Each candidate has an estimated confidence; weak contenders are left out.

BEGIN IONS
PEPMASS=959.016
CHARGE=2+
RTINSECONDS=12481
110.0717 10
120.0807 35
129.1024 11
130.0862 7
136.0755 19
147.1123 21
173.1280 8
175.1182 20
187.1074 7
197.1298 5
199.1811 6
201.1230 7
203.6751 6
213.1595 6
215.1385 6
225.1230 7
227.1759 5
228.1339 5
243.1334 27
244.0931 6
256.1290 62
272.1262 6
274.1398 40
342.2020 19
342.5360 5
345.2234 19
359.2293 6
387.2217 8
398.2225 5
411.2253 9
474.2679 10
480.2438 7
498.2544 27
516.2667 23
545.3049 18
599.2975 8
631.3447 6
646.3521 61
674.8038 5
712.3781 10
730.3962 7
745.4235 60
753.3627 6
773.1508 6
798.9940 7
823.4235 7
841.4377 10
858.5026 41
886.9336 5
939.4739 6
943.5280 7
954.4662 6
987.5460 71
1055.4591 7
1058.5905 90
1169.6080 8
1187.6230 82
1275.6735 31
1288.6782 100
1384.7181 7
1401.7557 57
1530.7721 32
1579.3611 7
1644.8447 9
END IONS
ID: SSVLELTEAELVTAEAVR
Probability correct: 99%
Modified residues: none
Formula: C82H141N21O31
Calculated monoisotopic mass: 1916.0102 Da
Matched intensity: 75%
Organism: Homo sapiens
Order not fixed by the main ion series: S1-V3, A16-V17
Peak identities: [(175.1182, "y1"), (345.2234, "y3"), (474.2679, "y4"), (545.3049, "y5"), (646.3521, "y6"), (745.4235, "y7"), (858.5026, "y8"), (987.5460, "y9"), (1058.5905, "y10"), (1187.6230, "y11"), (1288.6782, "y12"), (1401.7557, "y13"), (274.1398, "b3"), (387.2217, "b4"), (516.2667, "b5"), (730.3962, "b7"), (1169.6080, "y11-H2O"), (1384.7181, "y13-NH3"), (256.1290, "b3-H2O"), (498.2544, "b5-H2O"), (712.3781, "b7-H2O"), (841.4377, "b8-H2O"), (359.2293, "a4"), (173.1280, "int(VT-CO)"), (187.1074, "int(SV)"), (197.1298, "int(LT-H2O)"), (201.1230, "int(VT)"), (213.1595, "int(VL)"), (215.1385, "int(LT)"), (225.1230, "int(LE-H2O)"), (243.1334, "int(LE)"), (272.1262, "int(AEA)"), (342.2020, "int(VLE)")]

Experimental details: The sample under study is from Homo sapiens. The sample: method: Q Exactive, LC-MS/MS. Spectra were acquired by HCD fragmentation.